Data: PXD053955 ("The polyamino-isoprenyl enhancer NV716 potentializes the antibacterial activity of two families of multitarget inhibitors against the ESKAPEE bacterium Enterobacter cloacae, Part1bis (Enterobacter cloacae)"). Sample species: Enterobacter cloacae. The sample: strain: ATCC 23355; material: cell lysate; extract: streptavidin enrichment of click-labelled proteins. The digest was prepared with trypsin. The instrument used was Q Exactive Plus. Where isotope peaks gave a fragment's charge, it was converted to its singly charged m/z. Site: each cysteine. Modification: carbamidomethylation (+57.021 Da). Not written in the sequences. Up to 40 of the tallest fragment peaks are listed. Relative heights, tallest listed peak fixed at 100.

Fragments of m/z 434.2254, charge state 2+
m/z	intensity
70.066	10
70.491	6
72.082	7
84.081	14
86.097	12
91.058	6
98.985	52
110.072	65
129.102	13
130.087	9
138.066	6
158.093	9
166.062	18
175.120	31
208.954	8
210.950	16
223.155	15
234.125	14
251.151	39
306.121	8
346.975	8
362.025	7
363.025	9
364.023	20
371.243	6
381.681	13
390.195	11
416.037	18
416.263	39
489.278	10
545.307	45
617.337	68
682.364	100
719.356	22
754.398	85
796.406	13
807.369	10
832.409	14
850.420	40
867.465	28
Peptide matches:
* ANHEGAIR	0.99
Modifications: none
Chemical formula: C35H58N14O12
Calculated mass: 866.4359 Da
Precursor mass error: +0.4 ppm
Share of listed intensity explained: 36%
Cleavages seen: 5 of 7
Precursor neutral mass: 866.436 Da
Annotation:
70.066	10	?
70.491	6	?
72.082	7	?
84.081	14	?
86.097	12	immonium L/I
91.058	6	?
98.985	52	?
110.072	65	immonium H
129.102	13	?
130.087	9	?
138.066	6	?
158.093	9	a2
166.062	18	?
175.120	31	y1
208.954	8	?
210.950	16	?
223.155	15	?
234.125	14	?
251.151	39	?
306.121	8	b3-NH3
346.975	8	?
362.025	7	?
363.025	9	?
364.023	20	?
371.243	6	?
381.681	13	?
390.195	11	y7-NH3^2
416.037	18	?
416.263	39	y4
489.278	10	?
545.307	45	y5
617.337	68	?
682.364	100	y6
719.356	22	?
754.398	85	?
796.406	13	y7
807.369	10	?
832.409	14	?
850.420	40	?
867.465	28	?